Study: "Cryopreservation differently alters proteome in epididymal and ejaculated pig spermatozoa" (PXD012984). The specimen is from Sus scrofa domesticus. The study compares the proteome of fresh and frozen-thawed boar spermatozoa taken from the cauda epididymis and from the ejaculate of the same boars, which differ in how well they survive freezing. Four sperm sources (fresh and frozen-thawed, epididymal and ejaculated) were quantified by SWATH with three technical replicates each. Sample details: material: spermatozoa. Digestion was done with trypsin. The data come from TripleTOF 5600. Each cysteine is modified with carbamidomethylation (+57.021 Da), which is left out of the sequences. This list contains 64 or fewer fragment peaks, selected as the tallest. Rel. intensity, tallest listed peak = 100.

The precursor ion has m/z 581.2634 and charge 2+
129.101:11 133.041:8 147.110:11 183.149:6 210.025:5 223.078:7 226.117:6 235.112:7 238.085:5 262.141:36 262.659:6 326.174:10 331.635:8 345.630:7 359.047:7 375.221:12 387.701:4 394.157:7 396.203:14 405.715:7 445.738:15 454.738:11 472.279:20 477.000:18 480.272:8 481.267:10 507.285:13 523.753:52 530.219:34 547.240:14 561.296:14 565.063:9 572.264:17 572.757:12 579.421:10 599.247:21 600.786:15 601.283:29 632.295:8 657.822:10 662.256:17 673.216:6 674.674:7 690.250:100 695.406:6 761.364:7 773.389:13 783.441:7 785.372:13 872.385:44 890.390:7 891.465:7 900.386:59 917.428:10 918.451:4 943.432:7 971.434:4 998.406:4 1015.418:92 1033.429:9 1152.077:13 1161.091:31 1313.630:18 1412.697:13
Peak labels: 147.110 y1, 262.141 y2, 375.221 y3, 472.279 y4, 632.295 y5, 761.364 y6, 890.390 y7, 523.753 y8^2, 530.219 b4, 690.250 b5, 345.630 b5^2, 394.157 b6^2, 900.386 b7, 1015.418 b8, 129.101 y1-18, 872.385 y7-18, 673.216 b5-17, 998.406 b8-17, 662.256 a5, 572.264 precursor-18^2, 572.757 precursor-17^2, 133.041 Imm-C(cam)
Candidate: DREECPLDK (high)
Molecular formula: C46H76N14O19S | Error: -0.8 ppm | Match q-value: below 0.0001 | Measured neutral mass: 1160.512 Da